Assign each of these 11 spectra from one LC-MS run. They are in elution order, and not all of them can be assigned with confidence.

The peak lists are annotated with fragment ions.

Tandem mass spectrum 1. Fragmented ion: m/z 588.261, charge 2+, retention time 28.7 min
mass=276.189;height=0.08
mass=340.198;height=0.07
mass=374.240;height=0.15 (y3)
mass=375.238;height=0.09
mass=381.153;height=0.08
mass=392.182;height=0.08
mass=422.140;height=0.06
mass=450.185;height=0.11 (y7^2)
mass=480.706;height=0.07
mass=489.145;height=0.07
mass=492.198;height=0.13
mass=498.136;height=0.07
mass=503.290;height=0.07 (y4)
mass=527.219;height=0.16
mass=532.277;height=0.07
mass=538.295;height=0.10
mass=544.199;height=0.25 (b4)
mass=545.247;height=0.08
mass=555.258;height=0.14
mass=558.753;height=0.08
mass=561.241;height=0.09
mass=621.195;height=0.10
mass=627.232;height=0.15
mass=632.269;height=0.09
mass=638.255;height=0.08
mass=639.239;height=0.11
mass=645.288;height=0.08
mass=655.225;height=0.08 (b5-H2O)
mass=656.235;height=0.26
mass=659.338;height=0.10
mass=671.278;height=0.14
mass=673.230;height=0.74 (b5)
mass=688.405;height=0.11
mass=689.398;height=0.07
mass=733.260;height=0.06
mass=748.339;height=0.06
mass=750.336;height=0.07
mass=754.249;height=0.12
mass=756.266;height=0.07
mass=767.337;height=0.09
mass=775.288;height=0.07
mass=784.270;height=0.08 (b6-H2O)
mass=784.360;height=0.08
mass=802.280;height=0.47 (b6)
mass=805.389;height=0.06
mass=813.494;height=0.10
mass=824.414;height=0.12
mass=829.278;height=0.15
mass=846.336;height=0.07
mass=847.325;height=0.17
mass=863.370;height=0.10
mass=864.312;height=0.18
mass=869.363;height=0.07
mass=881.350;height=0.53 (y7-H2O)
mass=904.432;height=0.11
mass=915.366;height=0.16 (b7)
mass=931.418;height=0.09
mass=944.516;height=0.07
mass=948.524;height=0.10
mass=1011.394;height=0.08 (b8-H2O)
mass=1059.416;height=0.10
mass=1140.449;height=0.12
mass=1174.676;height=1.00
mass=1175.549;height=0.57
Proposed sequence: YIDQEELNK with an aluminium ion in place of three protons (+23.958 Da) (unlocalised) - highly likely
Precursor neutral mass: 1174.507 Da

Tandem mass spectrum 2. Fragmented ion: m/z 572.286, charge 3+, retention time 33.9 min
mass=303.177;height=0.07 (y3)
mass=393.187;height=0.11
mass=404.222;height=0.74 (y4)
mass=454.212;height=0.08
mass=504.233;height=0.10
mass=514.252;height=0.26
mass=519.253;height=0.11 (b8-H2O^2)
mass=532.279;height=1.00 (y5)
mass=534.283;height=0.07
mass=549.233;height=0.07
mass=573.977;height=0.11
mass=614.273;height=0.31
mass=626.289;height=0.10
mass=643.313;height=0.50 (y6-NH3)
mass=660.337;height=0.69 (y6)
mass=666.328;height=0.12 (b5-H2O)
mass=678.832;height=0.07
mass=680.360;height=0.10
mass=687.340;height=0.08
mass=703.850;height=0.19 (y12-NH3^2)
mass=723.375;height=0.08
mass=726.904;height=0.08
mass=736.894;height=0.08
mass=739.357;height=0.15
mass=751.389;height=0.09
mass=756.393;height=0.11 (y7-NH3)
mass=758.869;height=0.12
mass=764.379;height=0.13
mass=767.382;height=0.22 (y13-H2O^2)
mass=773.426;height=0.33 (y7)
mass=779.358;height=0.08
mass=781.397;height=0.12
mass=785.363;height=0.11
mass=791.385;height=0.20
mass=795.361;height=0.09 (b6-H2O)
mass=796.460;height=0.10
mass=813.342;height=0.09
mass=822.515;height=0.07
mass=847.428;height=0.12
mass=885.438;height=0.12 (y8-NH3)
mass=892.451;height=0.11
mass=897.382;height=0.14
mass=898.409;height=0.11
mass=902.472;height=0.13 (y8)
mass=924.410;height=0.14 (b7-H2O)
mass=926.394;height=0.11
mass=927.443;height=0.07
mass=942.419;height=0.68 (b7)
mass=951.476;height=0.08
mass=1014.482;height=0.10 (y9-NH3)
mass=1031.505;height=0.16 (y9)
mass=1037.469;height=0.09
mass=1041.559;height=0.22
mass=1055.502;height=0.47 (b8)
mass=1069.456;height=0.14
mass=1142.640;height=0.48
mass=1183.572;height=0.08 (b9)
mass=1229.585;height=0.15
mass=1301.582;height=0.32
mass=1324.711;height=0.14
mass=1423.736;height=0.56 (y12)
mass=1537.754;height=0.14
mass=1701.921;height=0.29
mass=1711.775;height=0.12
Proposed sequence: YQTKYEELQQTAGR - almost certain
Chemical formula: C74H115N21O26; Protein's organism: Homo sapiens; Precursor neutral mass: 1713.836 Da; Residues whose order the peaks leave open: Y1-Q2, T3-Y5, A12-R14

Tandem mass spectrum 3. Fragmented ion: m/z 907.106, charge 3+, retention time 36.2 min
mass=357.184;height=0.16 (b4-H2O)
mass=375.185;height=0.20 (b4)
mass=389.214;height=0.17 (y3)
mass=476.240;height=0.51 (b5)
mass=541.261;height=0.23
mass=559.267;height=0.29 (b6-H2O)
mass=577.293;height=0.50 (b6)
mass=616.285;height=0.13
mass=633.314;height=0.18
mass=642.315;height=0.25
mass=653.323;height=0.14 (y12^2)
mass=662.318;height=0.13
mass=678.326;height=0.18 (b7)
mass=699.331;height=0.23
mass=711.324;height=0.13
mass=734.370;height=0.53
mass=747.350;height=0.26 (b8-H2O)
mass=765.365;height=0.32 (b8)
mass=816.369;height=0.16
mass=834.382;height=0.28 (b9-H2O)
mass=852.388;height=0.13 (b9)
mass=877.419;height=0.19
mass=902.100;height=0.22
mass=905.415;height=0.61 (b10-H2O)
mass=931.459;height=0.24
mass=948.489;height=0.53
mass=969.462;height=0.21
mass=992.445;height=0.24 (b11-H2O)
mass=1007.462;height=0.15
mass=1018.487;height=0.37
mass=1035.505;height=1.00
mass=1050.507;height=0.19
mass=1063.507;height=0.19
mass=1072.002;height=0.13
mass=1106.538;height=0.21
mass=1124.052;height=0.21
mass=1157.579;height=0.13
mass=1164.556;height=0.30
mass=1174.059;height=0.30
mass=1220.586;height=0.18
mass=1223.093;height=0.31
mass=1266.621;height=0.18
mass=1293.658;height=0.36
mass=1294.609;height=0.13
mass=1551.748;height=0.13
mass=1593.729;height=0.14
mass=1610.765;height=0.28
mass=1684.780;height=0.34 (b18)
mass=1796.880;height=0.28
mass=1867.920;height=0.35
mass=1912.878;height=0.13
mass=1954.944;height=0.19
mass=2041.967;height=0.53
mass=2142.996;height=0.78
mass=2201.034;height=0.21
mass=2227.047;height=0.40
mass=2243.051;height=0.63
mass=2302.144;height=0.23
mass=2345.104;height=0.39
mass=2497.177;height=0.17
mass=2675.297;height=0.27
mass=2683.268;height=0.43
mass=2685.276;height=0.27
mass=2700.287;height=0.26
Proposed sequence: STSVTTTSSASVTTTSNASGRRTSDVR picked at isotope +2 - about even; alternatively STSVTTTSSASVTTTSN(+0.98)ASGRRTSDVR picked at isotope +1 - less likely
Protein's organism: Homo sapiens; Precursor neutral mass: 2718.296 Da (M+2 peak)

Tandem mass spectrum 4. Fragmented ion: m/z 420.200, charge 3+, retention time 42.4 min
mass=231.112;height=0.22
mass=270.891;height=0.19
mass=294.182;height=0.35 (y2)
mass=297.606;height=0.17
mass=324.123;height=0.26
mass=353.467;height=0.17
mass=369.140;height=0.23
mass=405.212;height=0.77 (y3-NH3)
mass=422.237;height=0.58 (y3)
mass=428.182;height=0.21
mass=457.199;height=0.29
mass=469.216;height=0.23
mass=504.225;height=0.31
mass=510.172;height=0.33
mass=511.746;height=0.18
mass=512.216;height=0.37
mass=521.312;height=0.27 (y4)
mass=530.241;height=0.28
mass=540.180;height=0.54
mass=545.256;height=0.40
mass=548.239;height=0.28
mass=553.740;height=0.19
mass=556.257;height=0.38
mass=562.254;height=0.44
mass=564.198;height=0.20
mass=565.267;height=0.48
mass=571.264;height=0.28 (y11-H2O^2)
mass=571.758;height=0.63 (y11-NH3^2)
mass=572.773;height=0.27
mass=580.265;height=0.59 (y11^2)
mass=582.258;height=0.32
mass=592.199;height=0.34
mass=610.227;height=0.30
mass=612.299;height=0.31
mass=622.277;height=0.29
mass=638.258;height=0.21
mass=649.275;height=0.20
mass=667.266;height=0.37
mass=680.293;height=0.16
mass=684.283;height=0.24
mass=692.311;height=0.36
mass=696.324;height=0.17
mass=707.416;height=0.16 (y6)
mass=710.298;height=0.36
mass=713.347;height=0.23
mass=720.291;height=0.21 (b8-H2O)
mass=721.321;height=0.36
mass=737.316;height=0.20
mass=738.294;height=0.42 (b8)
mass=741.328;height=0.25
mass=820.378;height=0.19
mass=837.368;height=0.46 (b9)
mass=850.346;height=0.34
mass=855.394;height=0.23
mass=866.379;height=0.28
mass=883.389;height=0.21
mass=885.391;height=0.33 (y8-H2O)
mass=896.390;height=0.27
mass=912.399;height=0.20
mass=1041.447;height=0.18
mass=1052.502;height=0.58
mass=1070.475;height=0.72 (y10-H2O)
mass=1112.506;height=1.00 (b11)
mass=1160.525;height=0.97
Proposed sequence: VAGQDGSVVQFK, carrying an aluminium ion in place of three protons (+23.958 Da) at an undetermined site - highly likely
Precursor neutral mass: 1257.578 Da

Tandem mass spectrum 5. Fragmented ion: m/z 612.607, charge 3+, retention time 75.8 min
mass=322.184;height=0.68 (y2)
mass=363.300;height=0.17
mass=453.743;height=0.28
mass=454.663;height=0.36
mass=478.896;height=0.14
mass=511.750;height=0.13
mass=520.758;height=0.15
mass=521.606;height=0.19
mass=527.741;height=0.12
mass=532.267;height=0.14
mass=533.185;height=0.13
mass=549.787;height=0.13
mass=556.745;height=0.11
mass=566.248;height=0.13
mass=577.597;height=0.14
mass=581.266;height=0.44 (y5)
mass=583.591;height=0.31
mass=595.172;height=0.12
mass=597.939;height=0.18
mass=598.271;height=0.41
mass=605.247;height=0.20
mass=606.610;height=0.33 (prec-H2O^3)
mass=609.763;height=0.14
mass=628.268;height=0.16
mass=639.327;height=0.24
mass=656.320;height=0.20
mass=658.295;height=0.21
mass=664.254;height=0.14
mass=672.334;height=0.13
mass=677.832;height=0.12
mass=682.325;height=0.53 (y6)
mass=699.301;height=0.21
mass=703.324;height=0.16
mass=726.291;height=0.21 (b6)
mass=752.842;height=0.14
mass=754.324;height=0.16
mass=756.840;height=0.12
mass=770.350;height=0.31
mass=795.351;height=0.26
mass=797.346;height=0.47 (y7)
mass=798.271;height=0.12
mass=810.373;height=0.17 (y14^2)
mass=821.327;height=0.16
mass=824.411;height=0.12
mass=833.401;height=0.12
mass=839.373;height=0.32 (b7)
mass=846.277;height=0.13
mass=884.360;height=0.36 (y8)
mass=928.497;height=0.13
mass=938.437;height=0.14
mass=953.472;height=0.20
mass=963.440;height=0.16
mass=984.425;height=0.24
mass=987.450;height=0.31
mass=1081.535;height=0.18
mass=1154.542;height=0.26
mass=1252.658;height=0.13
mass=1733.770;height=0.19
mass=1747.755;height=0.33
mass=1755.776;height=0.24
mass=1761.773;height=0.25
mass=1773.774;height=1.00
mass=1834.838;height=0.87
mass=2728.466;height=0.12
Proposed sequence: TDLEKDIISDTSGDFR and an aluminium ion in place of three protons (+23.958 Da), position not fixed by the fragments - highly likely
Precursor neutral mass: 1834.799 Da

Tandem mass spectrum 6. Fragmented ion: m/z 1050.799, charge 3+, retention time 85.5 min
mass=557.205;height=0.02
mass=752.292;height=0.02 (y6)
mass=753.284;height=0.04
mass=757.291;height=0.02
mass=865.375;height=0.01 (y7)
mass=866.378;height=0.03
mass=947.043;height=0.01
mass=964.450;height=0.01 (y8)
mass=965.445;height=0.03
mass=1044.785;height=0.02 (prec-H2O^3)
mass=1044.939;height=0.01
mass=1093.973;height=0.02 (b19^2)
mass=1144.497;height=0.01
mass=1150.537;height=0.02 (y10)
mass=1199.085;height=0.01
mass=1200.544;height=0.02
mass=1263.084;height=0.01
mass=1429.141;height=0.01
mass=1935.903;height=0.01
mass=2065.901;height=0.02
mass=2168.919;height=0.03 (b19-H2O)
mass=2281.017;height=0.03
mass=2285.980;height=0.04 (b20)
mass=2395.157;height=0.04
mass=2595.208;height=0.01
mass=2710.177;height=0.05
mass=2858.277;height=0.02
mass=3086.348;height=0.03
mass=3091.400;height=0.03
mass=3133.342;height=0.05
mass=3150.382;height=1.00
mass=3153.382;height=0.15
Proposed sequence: TLYDAELSQMQSHIS(+79.97)DTSVVLSM(+15.99)DNNR - less likely; alternatively TLYDAELSQMQS(+79.97)HISDTSVVLSM(+15.99)DNNR - less likely; alternatively TLYDAELS(+79.97)QMQSHISDTSVVLSM(+15.99)DNNR - less likely; alternatively TLYDAELSQMQSHISDT(+79.97)SVVLSM(+15.99)DNNR - less likely
Precursor neutral mass: 3149.375 Da

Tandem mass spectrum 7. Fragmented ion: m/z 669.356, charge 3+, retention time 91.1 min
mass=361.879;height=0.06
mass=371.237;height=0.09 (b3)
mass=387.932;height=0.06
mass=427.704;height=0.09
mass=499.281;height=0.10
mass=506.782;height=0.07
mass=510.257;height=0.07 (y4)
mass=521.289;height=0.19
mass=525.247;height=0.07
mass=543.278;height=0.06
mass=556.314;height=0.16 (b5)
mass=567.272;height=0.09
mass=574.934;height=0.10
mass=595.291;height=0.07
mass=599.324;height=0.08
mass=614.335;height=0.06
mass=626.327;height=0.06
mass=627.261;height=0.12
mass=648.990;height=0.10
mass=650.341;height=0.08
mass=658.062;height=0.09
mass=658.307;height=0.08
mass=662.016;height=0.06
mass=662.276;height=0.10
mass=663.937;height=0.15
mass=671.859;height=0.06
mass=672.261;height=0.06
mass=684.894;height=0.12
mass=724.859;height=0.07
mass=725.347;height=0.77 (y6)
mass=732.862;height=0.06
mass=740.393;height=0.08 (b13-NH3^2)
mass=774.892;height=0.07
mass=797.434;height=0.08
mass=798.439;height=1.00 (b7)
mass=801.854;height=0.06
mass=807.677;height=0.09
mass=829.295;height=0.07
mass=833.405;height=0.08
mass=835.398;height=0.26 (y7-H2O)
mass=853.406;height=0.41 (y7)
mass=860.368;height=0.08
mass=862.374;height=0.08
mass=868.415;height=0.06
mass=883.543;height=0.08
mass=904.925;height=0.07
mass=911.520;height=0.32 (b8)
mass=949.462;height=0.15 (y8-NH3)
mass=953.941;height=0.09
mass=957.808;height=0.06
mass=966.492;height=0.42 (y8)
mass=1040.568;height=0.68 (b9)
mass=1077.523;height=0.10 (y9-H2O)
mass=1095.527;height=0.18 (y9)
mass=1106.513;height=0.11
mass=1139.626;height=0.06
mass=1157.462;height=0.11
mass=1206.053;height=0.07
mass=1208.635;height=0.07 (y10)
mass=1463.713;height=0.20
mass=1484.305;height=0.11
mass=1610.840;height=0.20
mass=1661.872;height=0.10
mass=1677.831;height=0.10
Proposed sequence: RTLQGLEIELQSQLSM(+31.99)K - about even; alternatively RTIQGLEIELQSQLSM(+31.99)K - about even
Precursor neutral mass: 2005.046 Da

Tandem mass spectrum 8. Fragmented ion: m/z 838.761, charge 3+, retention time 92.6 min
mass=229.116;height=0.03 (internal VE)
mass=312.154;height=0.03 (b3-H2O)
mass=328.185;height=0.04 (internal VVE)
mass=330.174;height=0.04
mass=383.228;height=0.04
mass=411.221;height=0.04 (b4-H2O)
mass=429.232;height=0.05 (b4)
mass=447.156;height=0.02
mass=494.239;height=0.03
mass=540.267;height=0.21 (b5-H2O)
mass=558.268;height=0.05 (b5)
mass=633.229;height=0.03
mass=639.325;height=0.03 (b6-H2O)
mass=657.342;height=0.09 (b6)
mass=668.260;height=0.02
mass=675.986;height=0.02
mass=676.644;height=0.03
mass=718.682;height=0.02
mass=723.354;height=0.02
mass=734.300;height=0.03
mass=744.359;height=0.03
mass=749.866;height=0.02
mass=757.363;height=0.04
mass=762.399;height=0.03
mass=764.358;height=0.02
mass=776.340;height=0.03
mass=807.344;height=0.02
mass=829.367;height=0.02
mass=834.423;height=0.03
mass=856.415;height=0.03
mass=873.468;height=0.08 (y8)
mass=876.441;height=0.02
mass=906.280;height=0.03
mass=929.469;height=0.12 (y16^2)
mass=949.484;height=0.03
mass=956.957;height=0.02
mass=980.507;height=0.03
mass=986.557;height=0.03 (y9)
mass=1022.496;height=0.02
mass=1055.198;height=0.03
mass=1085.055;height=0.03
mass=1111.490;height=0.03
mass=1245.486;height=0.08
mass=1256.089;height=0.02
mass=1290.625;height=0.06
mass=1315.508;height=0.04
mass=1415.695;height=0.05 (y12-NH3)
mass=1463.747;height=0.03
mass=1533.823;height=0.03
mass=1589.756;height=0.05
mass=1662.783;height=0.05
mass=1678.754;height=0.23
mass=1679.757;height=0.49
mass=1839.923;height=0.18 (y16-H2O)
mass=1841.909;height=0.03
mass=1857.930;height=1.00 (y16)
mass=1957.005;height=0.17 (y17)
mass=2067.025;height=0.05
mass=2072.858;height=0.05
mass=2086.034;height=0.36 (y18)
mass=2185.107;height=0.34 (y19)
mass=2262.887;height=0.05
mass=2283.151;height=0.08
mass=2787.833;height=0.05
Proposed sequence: ETVVEVPQVTW(+15.99)EDIGGLEDVKR - less likely
Precursor neutral mass: 2513.261 Da

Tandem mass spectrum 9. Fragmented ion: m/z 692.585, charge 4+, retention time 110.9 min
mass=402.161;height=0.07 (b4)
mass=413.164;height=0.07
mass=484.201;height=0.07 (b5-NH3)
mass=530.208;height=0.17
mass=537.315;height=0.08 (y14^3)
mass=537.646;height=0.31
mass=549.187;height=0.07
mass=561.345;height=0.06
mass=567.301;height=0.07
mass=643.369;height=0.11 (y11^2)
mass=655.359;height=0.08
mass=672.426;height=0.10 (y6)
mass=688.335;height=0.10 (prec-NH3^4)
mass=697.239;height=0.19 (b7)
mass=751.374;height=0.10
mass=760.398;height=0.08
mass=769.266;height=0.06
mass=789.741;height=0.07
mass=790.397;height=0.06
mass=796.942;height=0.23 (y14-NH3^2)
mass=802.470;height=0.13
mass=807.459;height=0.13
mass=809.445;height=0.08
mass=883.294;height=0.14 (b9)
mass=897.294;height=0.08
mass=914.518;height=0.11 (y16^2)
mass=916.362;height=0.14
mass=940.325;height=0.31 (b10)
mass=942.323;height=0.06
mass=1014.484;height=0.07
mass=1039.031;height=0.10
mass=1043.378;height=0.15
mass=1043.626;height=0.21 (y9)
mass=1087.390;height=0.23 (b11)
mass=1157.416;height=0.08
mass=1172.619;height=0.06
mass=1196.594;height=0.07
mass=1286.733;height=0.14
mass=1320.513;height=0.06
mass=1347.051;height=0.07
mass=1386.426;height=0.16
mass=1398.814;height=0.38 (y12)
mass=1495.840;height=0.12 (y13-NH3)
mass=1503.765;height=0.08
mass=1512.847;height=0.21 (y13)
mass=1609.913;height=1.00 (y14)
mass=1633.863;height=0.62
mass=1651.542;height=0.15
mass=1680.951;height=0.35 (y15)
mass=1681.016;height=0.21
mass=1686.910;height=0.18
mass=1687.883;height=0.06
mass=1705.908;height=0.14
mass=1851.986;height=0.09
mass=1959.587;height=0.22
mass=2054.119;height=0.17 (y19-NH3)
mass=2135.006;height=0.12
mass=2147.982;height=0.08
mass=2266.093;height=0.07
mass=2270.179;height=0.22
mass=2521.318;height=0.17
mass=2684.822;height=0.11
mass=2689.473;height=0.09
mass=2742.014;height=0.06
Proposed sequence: DATNVGDEGGFAPNILENKEGLELLK plus an aluminium ion in place of three protons (+23.958 Da), site not determined - about even
Precursor neutral mass: 2766.311 Da

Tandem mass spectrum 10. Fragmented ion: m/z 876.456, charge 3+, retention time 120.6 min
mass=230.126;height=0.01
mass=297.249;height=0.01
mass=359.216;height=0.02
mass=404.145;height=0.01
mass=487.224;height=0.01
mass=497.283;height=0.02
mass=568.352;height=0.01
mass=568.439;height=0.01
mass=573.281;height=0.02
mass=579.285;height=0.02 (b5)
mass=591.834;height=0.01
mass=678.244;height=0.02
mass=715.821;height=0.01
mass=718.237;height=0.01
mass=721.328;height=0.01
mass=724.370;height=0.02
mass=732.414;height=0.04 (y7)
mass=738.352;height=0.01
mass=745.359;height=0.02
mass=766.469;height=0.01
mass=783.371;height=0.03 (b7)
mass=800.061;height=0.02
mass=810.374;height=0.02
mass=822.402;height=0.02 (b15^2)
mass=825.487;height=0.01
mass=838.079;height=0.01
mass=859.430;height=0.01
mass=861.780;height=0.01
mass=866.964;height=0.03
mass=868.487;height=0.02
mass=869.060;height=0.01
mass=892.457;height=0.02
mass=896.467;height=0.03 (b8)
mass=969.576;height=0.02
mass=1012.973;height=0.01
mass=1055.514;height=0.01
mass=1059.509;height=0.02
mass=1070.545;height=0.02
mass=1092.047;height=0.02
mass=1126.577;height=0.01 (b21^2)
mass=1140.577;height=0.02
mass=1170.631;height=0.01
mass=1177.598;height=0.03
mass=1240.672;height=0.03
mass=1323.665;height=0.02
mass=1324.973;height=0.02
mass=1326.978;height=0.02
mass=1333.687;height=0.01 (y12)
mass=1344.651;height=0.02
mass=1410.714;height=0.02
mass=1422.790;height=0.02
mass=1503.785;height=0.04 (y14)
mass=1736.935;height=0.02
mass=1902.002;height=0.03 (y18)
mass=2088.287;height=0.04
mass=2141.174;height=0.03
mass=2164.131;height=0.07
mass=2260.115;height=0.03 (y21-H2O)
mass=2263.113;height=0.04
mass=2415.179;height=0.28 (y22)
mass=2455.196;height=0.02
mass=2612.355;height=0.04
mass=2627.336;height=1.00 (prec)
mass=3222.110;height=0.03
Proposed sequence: VIHDNFGIVEGLM(+15.99)TTVH(+15.99)AITATQK - less likely
Precursor neutral mass: 2626.346 Da

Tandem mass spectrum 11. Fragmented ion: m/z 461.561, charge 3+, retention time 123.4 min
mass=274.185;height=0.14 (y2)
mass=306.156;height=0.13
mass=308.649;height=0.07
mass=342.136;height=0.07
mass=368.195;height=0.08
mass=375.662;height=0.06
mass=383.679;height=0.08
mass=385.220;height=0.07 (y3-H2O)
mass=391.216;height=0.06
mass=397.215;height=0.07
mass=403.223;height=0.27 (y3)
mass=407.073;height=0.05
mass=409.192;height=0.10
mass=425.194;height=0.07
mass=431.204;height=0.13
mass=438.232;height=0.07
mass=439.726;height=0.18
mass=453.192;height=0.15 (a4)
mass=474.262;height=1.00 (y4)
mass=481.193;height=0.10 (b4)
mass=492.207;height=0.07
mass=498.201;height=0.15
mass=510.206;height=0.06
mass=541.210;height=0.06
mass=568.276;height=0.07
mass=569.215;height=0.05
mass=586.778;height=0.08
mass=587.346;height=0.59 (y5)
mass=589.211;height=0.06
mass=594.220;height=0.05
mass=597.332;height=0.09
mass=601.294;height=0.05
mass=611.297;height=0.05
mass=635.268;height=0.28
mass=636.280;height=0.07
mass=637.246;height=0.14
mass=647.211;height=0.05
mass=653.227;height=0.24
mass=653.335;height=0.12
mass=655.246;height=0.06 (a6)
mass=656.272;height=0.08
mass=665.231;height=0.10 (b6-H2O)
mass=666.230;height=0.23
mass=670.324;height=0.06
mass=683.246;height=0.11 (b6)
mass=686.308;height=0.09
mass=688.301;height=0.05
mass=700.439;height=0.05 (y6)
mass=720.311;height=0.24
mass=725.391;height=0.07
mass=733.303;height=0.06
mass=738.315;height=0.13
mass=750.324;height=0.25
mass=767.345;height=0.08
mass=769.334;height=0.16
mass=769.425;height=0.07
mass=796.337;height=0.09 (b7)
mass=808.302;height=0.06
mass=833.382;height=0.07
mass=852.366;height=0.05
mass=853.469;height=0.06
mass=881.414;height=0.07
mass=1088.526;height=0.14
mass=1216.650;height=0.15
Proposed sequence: DLDLDSIIAEVR, carrying an aluminium ion in place of three protons (+23.958 Da) at an undetermined site - highly likely
Precursor neutral mass: 1381.661 Da

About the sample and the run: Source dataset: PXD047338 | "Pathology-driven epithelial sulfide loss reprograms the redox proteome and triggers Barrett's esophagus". The sample material stems from Homo sapiens. The protease used was trypsin. The instrument in this experiment was timsTOF Pro 2.